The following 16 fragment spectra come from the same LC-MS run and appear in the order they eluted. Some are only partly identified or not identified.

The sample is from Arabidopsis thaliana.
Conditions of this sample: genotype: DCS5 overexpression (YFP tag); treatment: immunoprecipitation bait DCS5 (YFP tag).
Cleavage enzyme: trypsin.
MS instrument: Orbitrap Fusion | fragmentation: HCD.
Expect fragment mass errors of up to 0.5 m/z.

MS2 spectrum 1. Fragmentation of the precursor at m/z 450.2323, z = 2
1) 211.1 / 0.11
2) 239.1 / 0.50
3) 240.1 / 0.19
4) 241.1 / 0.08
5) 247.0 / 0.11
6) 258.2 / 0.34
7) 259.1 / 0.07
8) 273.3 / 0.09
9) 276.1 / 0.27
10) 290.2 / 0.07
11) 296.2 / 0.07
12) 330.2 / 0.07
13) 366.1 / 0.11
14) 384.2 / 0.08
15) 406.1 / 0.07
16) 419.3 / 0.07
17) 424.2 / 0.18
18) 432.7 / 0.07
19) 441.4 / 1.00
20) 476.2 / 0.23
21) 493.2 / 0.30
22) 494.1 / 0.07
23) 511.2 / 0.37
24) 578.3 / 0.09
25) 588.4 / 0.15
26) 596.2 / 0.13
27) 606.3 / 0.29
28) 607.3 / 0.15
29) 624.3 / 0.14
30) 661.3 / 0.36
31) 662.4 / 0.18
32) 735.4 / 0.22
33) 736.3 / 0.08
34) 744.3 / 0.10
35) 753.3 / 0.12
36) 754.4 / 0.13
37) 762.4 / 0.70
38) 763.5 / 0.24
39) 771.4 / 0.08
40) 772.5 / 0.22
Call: HTGQSLEK
Certainty: 99%
Assigned peaks: precursor-18^2+ = 441.4; y7 = 762.4; b2 = 239.1; b5 = 511.2; y6 = 661.3; y2-18 = 258.2; b5-18 = 493.2; b6-18 = 606.3; y2 = 276.1; y7 isotope = 763.5; y4 = 476.2; b7-18 = 735.4; y6 isotope = 662.4; b4 = 424.2; b6 = 624.3; b7 = 753.3; a2 = 211.1; b3 = 296.2; b4-18 = 406.1

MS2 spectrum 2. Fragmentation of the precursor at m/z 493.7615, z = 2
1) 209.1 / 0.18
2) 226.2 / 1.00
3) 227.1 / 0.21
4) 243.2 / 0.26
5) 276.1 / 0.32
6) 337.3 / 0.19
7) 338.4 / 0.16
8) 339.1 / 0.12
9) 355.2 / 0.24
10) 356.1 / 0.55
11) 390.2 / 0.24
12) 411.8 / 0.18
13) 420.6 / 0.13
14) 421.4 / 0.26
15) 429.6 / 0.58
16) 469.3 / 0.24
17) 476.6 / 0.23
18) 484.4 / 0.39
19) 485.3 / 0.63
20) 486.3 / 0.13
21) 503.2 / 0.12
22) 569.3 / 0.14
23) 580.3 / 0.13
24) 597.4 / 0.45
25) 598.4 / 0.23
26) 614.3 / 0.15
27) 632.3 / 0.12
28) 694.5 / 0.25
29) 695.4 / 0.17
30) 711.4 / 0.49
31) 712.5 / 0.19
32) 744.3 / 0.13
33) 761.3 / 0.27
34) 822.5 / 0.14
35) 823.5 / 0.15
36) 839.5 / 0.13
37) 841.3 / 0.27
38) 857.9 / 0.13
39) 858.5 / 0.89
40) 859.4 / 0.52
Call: KPEEINKE
Certainty: 99%
Assigned peaks: b2 = 226.2; y7 = 858.5; y7^2+ = 429.6; b6^2+ = 356.1; y7 isotope = 859.4; b6 = 711.4; b5 = 597.4; y2 = 276.1; y6 = 761.3; b3 = 355.2; y3 = 390.2; b5 isotope = 598.4; b6 isotope = 712.5; b2-17 = 209.1; y5-18 = 614.3; b7-17 = 822.5; b5-17 = 580.3; b7 = 839.5; y6-17 = 744.3; y5 = 632.3; y4 = 503.2

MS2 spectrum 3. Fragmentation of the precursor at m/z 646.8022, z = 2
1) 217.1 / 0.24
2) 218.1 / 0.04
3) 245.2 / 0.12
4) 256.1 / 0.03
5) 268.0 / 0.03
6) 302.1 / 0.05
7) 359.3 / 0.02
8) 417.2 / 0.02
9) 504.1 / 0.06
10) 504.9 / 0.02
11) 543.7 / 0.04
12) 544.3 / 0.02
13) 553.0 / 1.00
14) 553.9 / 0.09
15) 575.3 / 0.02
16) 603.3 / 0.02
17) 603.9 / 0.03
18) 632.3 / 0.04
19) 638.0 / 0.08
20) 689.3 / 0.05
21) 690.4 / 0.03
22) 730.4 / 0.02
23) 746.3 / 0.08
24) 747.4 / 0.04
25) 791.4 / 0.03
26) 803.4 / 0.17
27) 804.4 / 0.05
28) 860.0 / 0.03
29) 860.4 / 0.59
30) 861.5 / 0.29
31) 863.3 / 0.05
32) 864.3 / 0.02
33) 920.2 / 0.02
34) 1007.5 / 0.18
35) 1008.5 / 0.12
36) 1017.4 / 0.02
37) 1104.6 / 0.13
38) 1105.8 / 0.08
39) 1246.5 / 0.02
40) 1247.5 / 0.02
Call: STPFGGGGGGTGGQR
Certainty: 99%
Assigned peaks: y13^2+ = 553.0; y11 = 860.4; y11 isotope = 861.5; y12 = 1007.5; y10 = 803.4; y13 = 1104.6; y12 isotope = 1008.5; precursor-18^2+ = 638.0; y9 = 746.3; y13 isotope = 1105.8; y12^2+ = 504.1; y10 isotope = 804.4; y8 = 689.3; y7 = 632.3; b3-18 = 268.0; y6 = 575.3; y14^2+ = 603.3; y4 = 417.2

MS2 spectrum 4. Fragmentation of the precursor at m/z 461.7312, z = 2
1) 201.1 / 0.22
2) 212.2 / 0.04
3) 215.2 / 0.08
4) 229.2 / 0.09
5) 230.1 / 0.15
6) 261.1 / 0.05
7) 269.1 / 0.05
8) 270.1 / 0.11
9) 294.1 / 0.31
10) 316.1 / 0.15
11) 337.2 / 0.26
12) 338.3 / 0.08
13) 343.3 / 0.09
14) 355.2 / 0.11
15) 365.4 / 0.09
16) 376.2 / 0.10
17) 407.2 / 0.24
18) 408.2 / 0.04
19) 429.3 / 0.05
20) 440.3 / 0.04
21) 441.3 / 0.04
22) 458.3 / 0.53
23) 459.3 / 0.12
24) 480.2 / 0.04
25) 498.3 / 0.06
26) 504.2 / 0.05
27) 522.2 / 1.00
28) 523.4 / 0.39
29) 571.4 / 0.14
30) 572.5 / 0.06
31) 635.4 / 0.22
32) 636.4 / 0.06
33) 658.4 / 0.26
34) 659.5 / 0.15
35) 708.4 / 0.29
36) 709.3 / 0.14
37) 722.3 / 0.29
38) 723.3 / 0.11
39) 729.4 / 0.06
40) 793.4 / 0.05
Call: EASIDLM(ox)K
Certainty: 99%
Assigned peaks: y4 = 522.2; y4 isotope = 523.4; y2 = 294.1; y6 = 722.3; y3 = 407.2; b2 = 201.1; y5 = 635.4; b3-18 = 270.1; y6 isotope = 723.3; b5-18 = 498.3; y5 isotope = 636.4; y4-18 = 504.2; y7 = 793.4; y3 isotope = 408.2

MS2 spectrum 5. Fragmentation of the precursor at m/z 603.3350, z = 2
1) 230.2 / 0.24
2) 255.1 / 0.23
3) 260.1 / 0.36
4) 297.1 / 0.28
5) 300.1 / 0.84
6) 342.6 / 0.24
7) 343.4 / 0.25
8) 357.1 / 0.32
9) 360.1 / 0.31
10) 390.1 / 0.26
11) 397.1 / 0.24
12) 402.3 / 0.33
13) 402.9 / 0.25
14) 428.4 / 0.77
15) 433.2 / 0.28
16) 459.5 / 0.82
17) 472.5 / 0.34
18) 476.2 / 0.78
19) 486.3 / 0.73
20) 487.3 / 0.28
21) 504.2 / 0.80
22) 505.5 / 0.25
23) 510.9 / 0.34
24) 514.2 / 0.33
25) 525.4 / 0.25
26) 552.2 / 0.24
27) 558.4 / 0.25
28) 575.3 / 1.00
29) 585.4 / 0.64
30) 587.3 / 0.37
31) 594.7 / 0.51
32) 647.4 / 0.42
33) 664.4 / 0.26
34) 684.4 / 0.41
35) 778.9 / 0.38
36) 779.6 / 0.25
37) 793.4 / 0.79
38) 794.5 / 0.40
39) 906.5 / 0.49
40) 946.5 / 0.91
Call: ADLINHNPAIK
Certainty: 98%
Assigned peaks: b9 = 946.5; b3 = 300.1; y7 = 793.4; y4 = 428.4; precursor-18^2+ = 594.7; y8 = 906.5; y7 isotope = 794.5; y2 = 260.1; b6 = 664.4; y5-17 = 525.4; y7^2+ = 397.1

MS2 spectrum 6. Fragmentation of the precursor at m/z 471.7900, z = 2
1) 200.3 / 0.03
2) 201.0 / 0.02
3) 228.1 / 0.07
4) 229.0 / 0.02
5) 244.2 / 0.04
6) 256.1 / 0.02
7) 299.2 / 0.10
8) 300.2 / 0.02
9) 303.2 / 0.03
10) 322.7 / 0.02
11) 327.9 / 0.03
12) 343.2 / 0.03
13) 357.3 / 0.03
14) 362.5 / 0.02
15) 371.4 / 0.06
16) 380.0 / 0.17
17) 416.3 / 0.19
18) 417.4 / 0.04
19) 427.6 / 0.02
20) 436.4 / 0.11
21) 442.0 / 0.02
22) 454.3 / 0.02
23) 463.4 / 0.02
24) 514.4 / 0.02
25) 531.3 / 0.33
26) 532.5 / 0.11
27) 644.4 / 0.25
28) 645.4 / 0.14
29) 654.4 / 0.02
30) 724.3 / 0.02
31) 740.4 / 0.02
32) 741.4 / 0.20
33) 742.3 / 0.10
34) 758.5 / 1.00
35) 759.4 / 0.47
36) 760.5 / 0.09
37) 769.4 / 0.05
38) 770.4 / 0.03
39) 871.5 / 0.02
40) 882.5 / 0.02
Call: AINLDLKR
Certainty: 99%
Assigned peaks: y6 = 758.5; y6 isotope = 759.4; y4 = 531.3; y5 = 644.4; y6-17 = 741.4; y3 = 416.3; y6^2+ = 380.0; y5 isotope = 645.4; y7^2+ = 436.4; y4 isotope = 532.5; y6-17 isotope = 742.3; b3 = 299.2; y3 isotope = 417.4; y2 = 303.2; y5^2+ = 322.7; y7 = 871.5

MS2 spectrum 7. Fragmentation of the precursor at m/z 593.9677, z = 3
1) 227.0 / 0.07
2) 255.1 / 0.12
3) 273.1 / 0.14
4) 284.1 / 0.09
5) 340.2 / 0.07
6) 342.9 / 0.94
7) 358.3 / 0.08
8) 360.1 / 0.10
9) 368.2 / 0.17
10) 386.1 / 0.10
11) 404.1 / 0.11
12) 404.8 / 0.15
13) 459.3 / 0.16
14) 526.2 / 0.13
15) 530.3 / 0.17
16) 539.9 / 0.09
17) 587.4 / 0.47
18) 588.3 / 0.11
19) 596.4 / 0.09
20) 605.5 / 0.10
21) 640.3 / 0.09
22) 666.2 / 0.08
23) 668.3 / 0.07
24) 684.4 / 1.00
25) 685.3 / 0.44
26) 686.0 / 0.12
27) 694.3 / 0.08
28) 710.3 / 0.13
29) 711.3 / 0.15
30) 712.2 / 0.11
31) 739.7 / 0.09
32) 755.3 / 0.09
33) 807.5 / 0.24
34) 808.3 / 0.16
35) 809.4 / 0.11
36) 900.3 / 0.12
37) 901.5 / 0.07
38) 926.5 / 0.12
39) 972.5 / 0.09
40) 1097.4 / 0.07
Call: none found

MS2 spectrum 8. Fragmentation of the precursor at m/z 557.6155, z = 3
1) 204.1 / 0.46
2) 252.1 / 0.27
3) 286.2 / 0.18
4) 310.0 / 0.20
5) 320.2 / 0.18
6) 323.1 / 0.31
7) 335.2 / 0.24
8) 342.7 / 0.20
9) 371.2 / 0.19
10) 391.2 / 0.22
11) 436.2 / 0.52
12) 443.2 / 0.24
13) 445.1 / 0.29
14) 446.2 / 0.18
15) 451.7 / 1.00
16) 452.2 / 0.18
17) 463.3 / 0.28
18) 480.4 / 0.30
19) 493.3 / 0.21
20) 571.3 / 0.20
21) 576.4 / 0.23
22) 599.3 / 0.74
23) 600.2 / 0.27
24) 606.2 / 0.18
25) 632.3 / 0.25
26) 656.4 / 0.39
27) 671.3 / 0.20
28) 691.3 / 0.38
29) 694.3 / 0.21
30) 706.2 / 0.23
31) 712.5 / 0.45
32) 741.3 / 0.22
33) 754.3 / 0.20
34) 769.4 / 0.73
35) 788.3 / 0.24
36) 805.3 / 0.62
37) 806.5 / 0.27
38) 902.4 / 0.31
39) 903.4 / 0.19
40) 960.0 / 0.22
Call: GGHALYLGPNDIQMGK
Certainty: 99%
Assigned peaks: y8^2+ = 451.7; b6 = 599.3; b8 = 769.4; y7 = 805.3; b5 = 436.2; y2 = 204.1; b7 = 712.5; y6 = 691.3; b4 = 323.1; y8 = 902.4; y9^2+ = 480.4; y4-18 = 445.1; y4 = 463.3; b3 = 252.1; y7 isotope = 806.5; b6 isotope = 600.2; y3 = 335.2; y5 = 576.4; b7-18 = 694.3; a6 = 571.3; y8 isotope = 903.4

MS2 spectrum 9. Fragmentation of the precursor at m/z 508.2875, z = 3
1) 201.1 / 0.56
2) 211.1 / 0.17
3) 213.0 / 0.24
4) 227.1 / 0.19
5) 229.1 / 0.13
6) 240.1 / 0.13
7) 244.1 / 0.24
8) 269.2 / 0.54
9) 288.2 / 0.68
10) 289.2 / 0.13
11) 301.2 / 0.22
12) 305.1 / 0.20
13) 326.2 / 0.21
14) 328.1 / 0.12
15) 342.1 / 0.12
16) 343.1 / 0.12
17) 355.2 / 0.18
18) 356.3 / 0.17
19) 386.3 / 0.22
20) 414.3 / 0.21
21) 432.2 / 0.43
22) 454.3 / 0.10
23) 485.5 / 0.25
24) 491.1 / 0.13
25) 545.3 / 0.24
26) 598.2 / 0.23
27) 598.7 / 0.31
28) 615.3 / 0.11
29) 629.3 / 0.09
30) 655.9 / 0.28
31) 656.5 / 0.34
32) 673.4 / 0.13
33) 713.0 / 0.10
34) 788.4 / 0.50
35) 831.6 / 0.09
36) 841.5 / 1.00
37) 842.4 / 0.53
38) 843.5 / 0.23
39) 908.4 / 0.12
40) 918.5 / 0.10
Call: VIDPEKPEIVDLR
Certainty: 99%
Assigned peaks: y7 = 841.5; y2 = 288.2; y7 isotope = 842.4; y10^2+ = 598.7; y11^2+ = 655.9; y8^2+ = 485.5; b2 = 213.0; b3 = 328.1; b8 = 908.4; b6^2+ = 342.1; y5 = 615.3

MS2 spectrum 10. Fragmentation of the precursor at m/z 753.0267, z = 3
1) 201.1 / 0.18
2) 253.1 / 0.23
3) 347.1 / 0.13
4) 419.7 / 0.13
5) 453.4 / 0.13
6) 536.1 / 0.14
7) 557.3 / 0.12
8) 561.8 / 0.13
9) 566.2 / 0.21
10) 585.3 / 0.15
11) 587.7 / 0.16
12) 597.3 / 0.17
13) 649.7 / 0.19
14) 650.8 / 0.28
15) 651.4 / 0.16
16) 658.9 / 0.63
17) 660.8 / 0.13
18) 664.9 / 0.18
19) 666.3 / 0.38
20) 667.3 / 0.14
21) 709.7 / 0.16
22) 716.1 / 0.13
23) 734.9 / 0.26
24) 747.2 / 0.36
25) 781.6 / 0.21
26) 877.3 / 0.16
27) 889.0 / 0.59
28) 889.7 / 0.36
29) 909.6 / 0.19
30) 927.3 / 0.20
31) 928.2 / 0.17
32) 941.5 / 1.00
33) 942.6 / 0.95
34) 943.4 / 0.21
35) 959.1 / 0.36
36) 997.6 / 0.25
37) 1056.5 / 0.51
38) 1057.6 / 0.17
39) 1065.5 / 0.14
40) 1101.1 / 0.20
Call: DLDHTMVDHHDPENLSLLR
Certainty: 85%
Assigned peaks: y8 = 941.5; b11^2+ = 658.9; y15^2+ = 889.0; y9 = 1056.5; y11^2+ = 666.3; precursor-18^3+ = 747.2; b8 = 927.3; b11-18^2+ = 649.7; a2 or y3^2+ = 201.1; y10^2+ = 597.3; y9 isotope = 1057.6

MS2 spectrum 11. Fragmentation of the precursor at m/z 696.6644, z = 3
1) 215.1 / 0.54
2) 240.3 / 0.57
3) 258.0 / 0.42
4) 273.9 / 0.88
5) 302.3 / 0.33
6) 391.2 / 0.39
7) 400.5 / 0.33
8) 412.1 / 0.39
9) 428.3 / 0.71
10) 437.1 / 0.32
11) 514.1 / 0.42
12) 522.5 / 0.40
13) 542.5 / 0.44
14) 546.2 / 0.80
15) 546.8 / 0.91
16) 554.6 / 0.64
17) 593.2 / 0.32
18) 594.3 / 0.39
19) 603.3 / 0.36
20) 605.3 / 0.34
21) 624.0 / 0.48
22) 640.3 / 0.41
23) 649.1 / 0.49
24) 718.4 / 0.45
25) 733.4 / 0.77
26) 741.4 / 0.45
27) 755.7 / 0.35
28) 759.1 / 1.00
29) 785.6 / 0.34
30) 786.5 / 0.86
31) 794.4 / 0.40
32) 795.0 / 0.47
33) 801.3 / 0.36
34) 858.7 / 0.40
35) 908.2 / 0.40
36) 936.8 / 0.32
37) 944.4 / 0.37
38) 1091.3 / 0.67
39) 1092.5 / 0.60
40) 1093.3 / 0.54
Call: SADVPTSAAPVPM(ox)EIDVDEK selected as M+1
Certainty: 60%
Assigned peaks: y14^2+ = 759.1; b3 = 273.9; y9 = 1091.3; y6 = 718.4; y3 = 391.2; y5 = 605.3

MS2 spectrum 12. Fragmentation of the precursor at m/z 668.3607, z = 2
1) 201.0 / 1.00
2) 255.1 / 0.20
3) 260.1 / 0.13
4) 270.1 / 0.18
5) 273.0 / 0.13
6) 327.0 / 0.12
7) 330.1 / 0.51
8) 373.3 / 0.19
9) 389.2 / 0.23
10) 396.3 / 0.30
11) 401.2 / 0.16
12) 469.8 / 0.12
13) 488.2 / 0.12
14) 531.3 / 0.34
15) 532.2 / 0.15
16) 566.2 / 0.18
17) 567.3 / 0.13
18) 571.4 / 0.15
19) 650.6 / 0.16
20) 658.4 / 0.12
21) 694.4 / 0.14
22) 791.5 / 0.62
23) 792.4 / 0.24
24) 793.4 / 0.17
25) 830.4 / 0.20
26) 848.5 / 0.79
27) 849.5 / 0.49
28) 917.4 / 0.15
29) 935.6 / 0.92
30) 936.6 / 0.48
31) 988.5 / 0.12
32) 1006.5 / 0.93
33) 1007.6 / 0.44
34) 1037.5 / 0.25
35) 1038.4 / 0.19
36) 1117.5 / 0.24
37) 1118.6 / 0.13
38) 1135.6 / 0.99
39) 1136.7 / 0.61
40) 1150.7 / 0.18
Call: SIEASGPYGTLLK
Certainty: 99%
Assigned peaks: b2 = 201.0; y11 = 1135.6; y10 = 1006.5; y9 = 935.6; y8 = 848.5; y7 = 791.5; y11 isotope = 1136.7; b3 = 330.1; y8 isotope = 849.5; y9 isotope = 936.6; y10 isotope = 1007.6; y5 = 531.3; y7^2+ = 396.3; y11-18 = 1117.5; y7 isotope = 792.4; y8-18 = 830.4; y3 = 373.3; b4 = 401.2; y9-18 = 917.4; y5 isotope = 532.2; y6 = 694.4; y2 = 260.1; y10-18 = 988.5; b5 = 488.2

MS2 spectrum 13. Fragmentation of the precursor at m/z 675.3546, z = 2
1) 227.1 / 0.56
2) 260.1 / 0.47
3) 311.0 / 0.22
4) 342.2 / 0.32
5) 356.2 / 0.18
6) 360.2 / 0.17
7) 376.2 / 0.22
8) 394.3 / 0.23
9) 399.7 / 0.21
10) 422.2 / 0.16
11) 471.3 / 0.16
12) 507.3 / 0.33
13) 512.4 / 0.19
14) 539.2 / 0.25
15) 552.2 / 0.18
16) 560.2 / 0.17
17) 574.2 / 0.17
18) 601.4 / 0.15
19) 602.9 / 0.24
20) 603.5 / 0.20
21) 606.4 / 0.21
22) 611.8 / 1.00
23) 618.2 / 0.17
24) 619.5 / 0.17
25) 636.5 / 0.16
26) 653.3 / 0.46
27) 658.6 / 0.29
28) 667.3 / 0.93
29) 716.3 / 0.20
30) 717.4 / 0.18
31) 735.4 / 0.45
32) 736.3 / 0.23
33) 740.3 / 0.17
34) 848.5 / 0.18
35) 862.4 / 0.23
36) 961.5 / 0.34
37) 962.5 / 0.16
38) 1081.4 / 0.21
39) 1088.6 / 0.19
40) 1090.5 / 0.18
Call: LLEPVYM(ox)VEIQ
Certainty: 99%
Assigned peaks: precursor-17^2+ = 667.3; b2 = 227.1; y2 = 260.1; b8 = 961.5; b7 = 862.4; b9 = 1090.5; b3 = 356.2; b5 = 552.2; y5-17 = 618.2; b8 isotope = 962.5; y4-17 = 471.3

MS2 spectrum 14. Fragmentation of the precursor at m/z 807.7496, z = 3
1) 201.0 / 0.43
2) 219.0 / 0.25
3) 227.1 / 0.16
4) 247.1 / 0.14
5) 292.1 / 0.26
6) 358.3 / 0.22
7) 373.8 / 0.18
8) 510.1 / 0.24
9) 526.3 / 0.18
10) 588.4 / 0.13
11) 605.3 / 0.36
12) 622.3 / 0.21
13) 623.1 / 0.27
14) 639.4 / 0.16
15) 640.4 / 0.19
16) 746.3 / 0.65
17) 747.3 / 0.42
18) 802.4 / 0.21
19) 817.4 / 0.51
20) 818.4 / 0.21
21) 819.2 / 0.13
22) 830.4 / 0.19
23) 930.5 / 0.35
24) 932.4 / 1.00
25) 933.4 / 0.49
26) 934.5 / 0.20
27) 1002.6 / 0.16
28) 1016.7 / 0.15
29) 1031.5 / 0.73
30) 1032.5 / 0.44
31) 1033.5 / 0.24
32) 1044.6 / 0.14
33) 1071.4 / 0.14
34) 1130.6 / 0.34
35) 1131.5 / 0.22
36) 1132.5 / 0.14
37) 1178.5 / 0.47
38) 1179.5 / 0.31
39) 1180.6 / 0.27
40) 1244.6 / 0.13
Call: SIYKLPQGDQLFVDAPEMIEK
Certainty: 99%
Assigned peaks: y8 = 932.4; y9 = 1031.5; y6 = 746.3; y7 = 817.4; y8 isotope = 933.4; y10 = 1178.5; y9 isotope = 1032.5; b2 = 201.0; b5 = 605.3; b10 = 1130.6; y10 isotope = 1179.5; b10 isotope = 1131.5; y7 isotope = 818.4; b11^2+ = 622.3; b7 = 830.4; y6^2+ = 373.8; b9 = 1002.6; b4^2+ = 247.1; b5-17 = 588.4

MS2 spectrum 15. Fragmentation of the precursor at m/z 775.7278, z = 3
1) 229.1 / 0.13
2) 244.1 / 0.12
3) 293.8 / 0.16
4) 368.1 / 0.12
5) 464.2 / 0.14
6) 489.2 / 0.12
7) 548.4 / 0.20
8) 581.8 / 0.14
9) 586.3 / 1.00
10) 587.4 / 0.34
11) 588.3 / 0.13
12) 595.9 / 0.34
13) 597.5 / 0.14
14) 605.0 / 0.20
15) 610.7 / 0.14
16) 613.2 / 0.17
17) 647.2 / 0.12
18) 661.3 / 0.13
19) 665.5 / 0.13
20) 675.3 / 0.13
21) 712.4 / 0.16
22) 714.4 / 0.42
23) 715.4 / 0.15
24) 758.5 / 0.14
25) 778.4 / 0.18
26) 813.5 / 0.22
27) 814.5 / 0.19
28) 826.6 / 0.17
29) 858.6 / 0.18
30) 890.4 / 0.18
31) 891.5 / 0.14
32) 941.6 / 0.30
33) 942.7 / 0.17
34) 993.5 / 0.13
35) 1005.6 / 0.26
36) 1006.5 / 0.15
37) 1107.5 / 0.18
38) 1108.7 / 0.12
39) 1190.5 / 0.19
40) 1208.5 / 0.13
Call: not identified

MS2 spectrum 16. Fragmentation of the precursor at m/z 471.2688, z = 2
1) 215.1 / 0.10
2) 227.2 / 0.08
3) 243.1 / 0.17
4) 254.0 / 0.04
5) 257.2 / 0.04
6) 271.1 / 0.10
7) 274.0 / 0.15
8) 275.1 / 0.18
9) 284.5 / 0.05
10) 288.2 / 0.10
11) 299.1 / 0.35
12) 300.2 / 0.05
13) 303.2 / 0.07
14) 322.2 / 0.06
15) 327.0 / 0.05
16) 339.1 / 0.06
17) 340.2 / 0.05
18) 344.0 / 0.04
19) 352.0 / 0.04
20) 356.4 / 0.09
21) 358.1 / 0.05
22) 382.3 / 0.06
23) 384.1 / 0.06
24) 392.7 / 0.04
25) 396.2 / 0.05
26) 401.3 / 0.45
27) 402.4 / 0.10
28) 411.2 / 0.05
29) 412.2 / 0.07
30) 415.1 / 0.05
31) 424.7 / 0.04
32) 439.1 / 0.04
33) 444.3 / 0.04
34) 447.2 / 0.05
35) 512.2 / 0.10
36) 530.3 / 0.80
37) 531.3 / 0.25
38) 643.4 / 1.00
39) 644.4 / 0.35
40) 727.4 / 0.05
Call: KVALEIDGP
Certainty: 80%
Assigned peaks: y6 = 643.4; y5 = 530.3; y4 = 401.3; y6 isotope = 644.4; b3 = 299.1; y5 isotope = 531.3; y5-18 = 512.2; y3 = 288.2; y4 isotope = 402.4